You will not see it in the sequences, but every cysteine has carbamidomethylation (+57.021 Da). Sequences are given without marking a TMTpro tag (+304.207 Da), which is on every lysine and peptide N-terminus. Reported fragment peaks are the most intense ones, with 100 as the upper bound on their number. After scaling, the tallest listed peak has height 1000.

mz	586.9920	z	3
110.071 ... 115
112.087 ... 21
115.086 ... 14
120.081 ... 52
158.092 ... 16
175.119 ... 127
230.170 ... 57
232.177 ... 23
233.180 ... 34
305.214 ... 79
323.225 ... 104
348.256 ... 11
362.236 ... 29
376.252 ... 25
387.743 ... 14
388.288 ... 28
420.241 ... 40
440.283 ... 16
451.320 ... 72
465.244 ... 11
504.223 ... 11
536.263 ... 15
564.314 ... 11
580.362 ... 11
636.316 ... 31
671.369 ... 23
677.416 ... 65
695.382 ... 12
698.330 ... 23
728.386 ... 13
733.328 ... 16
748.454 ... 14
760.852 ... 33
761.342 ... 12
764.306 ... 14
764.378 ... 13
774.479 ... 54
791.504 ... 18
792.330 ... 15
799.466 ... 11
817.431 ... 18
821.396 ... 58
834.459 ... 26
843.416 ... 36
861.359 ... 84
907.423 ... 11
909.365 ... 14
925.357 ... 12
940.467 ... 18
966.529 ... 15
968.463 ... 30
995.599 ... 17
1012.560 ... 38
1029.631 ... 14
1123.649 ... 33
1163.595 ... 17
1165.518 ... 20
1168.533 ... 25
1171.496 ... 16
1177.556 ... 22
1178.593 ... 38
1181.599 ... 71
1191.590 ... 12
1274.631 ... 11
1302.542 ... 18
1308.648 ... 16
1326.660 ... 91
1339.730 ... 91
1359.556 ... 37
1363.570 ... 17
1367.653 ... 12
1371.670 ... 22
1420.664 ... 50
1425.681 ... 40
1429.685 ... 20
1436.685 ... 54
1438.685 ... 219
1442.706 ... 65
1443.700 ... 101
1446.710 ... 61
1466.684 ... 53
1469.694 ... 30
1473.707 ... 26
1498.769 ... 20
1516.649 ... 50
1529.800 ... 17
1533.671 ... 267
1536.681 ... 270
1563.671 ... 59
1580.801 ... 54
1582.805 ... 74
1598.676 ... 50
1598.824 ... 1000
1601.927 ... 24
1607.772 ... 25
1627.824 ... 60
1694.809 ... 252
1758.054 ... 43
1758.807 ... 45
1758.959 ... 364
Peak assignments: 112.087 [imm. R-NH3], 120.081 [imm. F], 305.214 [intact tag], 387.743 [y4-NH3^2], 420.241 [b1], 451.320 [y1], 636.316 [b3], 764.378 [b4], 774.479 [y4-NH3], 791.504 [y4], 821.396 [b5], 940.467 [a6], 968.463 [b6], 995.599 [y6], 1123.649 [y7], 1308.648 [b9], 1339.730 [y9], 1758.959 [precursor]
Best hit: DSEQGFPSRK
Reliability: 0.90
Formula: C64[13C]14H125N17[15N]4O24; Precursor mass error: -0.9 ppm; Bond coverage: 6 of 9; Protein: Protein piccolo (Pclo, Q9JKS6); Location: 1429-1438; Measured neutral mass: 1757.954 Da; Order not fixed by the main ion series: S2-E3, P7-R9

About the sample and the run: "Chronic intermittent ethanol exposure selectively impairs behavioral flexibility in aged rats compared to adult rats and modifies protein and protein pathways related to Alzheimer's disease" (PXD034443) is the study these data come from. The sample derives from Rattus norvegicus. Sample conditions: material: hippocampus; time: aged (70 weeks old at start); tmt mix: ethanol gavage and water gavage rats; fraction: 23. Proteolysis was carried out with trypsin. The spectra were recorded on Q Exactive HF.